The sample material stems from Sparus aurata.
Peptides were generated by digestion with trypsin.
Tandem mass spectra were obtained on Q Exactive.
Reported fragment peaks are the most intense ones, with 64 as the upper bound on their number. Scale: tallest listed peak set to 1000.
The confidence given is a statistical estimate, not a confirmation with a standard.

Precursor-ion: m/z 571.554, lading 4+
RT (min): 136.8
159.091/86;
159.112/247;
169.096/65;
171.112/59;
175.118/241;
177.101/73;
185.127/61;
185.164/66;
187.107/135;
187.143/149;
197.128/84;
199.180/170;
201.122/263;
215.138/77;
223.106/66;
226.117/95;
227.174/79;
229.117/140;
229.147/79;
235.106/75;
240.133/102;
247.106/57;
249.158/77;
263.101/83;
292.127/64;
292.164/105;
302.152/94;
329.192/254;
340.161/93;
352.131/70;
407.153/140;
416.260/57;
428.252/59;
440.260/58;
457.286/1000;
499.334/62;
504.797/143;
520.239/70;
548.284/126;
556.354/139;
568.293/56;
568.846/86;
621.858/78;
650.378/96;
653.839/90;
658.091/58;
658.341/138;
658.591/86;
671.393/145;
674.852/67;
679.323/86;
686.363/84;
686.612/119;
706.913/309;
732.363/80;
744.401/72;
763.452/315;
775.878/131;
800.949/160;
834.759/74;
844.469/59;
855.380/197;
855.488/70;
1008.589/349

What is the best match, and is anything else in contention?
SGFDLYGMLYKPQNLVPGRK, probability 0.99

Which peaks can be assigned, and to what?
229.147 is y4²⁺ | 292.127 is b3 | 302.152 is internal-GML | 340.161 is internal-PQN | 352.131 is internal-YGM | 407.153 is b4 | 440.260 is y4-NH3 | 457.286 is y4 | 504.797 is y9²⁺ | 520.239 is b5 | 556.354 is y5 | 568.846 is y10²⁺ | 650.378 is y11²⁺ | 706.913 is y12²⁺ | 800.949 is y14²⁺ | 1008.589 is y9

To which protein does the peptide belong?
dipeptidyl-peptidase IV (DPP9, A0A671VDL2), residues 686 to 705.

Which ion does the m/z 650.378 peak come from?
m/z 650.378: y11²⁺, the last 11 residues (YKPQNLVPGRK), charge 2+.